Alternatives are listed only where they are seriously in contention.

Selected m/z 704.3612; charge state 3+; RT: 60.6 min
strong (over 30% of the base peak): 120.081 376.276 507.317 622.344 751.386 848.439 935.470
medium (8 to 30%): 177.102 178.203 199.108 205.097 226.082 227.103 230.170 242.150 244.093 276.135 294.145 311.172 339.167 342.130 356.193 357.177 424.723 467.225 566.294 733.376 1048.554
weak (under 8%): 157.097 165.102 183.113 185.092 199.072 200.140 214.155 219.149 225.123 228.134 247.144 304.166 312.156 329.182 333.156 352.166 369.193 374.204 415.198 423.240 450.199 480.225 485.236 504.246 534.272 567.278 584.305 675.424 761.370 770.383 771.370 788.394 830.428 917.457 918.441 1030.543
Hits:
1. ENLQVFGFQLSPEDMK(tmt) | 99%
Calculated monoisotopic mass: 2110.0608 Da
Precursor error: +0.5 ppm
Matched intensity: 90%
Bond coverage: 12 of 15
Source protein: Aldo-keto reductase family 1 member C13 (Akr1c13, Q8VC28)
Taxon: Mus musculus
Observed mass: 2110.062 Da
Residues the ladder does not order: E1-N2, F6-G7, L10-S11
Ion assignments: Imm-F = 120.081; int(SP-CO) = 157.097; int(FG-CO) = 177.102; int(SP) = 185.092; int(PE-CO) = 199.108; int(NL-CO) = 200.140; int(FG) = 205.097; int(LQ-CO) = 214.155; int(VF-CO) = 219.149; b2-H2O = 226.082; int(PE) = 227.103; int(NL) = 228.134; tag ion = 230.170; int(LQ) = 242.150; b2 = 244.093; int(VF) = 247.144; int(FQ) = 276.135; int(VFG) = 304.166; a3 = 329.182; int(GFQ) = 333.156; b3-H2O = 339.167; int(PED) = 342.130; int(FGF) = 352.166; int(NLQ) = 356.193; b3 = 357.177; y1 = 376.276; y5++ = 424.723; b4-H2O = 467.225; int(FGFQ) = 480.225; b4 = 485.236; y2 = 507.317; b5-H2O = 566.294; b5-NH3 = 567.278; b5 = 584.305; y3 = 622.344; y4-H2O = 733.376; y4 = 751.386; b7-H2O = 770.383; b7-NH3 = 771.370; b7 = 788.394; y5-H2O = 830.428; y5 = 848.439; b8-H2O = 917.457; b8-NH3 = 918.441; b8 = 935.470; y7-H2O = 1030.543; y7 = 1048.554

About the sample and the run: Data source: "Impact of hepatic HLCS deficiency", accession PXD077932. The analysed material came from Mus musculus. Sample conditions: run type: fraction series; material: liver; genotype: Hlcs floxed; time: 24 h fasted; tmt mix: eGFP-injected control and iCre-injected Hlcs liver knockout; fraction: 1. The peptides come from proteins digested with trypsin. The instrument in this experiment was Orbitrap Fusion Lumos; ions were fragmented by HCD.